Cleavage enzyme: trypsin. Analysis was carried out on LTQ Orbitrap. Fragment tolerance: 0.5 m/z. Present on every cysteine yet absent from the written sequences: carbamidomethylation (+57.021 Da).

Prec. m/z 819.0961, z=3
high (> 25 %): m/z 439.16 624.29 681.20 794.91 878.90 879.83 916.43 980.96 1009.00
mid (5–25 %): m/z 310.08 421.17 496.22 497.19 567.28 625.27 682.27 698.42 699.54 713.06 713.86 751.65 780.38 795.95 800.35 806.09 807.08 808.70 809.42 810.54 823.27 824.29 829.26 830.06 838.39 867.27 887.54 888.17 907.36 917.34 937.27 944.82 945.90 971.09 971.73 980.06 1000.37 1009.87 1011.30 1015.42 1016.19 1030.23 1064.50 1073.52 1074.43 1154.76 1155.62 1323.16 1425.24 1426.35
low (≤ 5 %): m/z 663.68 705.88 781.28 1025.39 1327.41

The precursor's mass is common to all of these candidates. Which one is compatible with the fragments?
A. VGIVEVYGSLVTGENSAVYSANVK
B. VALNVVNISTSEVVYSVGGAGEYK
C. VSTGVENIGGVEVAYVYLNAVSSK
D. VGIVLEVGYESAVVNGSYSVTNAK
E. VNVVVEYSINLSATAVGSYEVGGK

VALNVVNISTSEVVYSVGGAGEYK (B).

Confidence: 99%
Marked peaks: 310.08 y2; 421.17 y3-H2O; 439.16 y3; 496.22 y4; 567.28 y5; 624.29 y6; 625.27 y6 isotope; 681.20 y7; 682.27 y7 isotope; 780.38 y8; 781.28 y8 isotope; 794.91 b15^2; 838.39 b16^2; 867.27 y9; 878.90 b17-H2O^2; 888.17 b17^2; 907.36 b18-H2O^2; 916.43 b18^2; 944.82 b19^2; 971.09 y19-H2O^2; 980.06 y19^2; 980.96 b20^2; 1009.00 b21^2; 1064.50 b22-H2O^2; 1073.52 b22^2